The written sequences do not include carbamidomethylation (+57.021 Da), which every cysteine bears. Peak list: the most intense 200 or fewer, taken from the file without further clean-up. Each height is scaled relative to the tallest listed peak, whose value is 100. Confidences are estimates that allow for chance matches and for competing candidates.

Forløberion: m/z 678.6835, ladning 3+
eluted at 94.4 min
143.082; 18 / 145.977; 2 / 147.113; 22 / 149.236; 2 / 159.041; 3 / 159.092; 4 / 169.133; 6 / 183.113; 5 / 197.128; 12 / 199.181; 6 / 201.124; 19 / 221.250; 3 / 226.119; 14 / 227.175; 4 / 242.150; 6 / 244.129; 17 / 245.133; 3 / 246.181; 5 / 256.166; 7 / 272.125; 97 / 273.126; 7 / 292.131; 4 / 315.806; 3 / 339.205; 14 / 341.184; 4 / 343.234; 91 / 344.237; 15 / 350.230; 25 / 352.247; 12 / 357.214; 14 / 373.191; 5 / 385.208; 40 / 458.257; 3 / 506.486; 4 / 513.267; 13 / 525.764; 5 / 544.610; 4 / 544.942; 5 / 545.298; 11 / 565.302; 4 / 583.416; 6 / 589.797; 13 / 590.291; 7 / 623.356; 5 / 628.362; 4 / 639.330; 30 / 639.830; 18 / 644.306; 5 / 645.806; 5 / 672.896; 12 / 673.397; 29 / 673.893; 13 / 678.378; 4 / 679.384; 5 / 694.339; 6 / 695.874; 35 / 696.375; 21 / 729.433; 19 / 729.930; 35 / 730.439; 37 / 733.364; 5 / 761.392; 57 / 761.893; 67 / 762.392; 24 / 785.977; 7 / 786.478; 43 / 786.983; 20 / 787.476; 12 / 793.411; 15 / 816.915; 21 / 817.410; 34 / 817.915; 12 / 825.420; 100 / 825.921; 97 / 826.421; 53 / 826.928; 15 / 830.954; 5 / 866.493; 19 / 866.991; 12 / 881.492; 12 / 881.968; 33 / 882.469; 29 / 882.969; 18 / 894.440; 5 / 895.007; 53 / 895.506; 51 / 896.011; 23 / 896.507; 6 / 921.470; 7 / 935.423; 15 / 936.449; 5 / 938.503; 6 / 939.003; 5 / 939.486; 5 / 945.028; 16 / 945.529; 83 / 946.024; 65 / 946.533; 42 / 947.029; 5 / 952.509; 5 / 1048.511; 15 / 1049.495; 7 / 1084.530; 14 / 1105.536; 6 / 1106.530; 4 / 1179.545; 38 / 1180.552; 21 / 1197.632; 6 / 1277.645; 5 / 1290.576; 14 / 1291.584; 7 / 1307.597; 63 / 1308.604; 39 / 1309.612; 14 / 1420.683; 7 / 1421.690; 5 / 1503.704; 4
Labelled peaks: 147.113 -> y1, 159.041 -> b1, 169.133 -> internal-PV-CO, 197.128 -> internal-PV, 199.181 -> internal-LI-CO, 227.175 -> internal-LI, 242.150 -> internal-IQ, 244.129 -> a2, 245.133 -> internal-ML, 246.181 -> y2, 272.125 -> b2, 273.126 -> b2 M+1, 343.234 -> y3, 344.237 -> y3 M+1, 357.214 -> a3, 373.191 -> internal-IQM, 385.208 -> b3, 458.257 -> y4, 513.267 -> b4, 525.764 -> y9²⁺, 545.298 -> y5, 589.797 -> y10²⁺, 639.330 -> y11²⁺, 639.830 -> y11²⁺ M+1, 644.306 -> b5, 695.874 -> y12²⁺, 696.375 -> y12²⁺ M+1, 761.392 -> y13²⁺, 761.893 -> y13²⁺ M+1, 762.392 -> y13²⁺ M+2, 816.915 -> y14-NH3²⁺, 817.410 -> y14-NH3²⁺ M+1, 817.915 -> y14-NH3²⁺ M+2, 825.420 -> y14²⁺, 825.921 -> y14²⁺ M+1, 826.421 -> y14²⁺ M+2, 826.928 -> y14²⁺ M+3, 881.968 -> y15²⁺, 882.469 -> y15²⁺ M+1, 882.969 -> y15²⁺ M+2, 938.503 -> y16²⁺, 939.003 -> y16²⁺ M+1, 1197.632 -> b10, 1277.645 -> y11
Suggested sequence: (carb)-DLIQMLVQRGYESDPVK
Assignment confidence: confident, 99%
Modifications: carbamylation on the N-terminus; Molecular formula: C88H144N24O29S; Share of listed intensity explained: 49%; Organism: Homo sapiens; Order taken from the database: R9-G10, Y11-E12

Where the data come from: Organism(s): Homo sapiens. Conditions of this sample: strain: U2OS; treatment: untreated; time: 0 h; extract: His10-SUMO-2 conjugate purification (denaturing). Proteins were proteolysed with trypsin. Fragmentation = HCD.